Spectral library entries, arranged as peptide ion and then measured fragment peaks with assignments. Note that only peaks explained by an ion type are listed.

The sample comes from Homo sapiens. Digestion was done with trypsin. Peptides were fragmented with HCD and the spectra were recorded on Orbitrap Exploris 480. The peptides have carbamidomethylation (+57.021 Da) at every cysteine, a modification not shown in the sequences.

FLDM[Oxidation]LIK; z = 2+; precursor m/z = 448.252
120.081	100	immonium F
129.102	8	y1-H2O
130.086	8	y1-NH3
147.113	15	y1
233.165	45	a2
242.187	1	y2-H2O
260.197	6	y2
261.160	7	b2
263.070	8	int(DM[Oxidation])
373.281	2	y3
376.154	15	int(LDM[Oxidation])
376.187	2	b3
416.252	1	parent-CH4SO²⁺
456.319	2	y4-CH4SO
489.238	7	int(LDM[Oxidation]L)
520.317	4	y4
523.223	2	b4
571.345	21	y5-CH4SO
608.312	3	a5
635.344	49	y5
636.311	2	b5
684.429	14	y6-CH4SO
748.427	27	y6
Confidence in the match: 0.99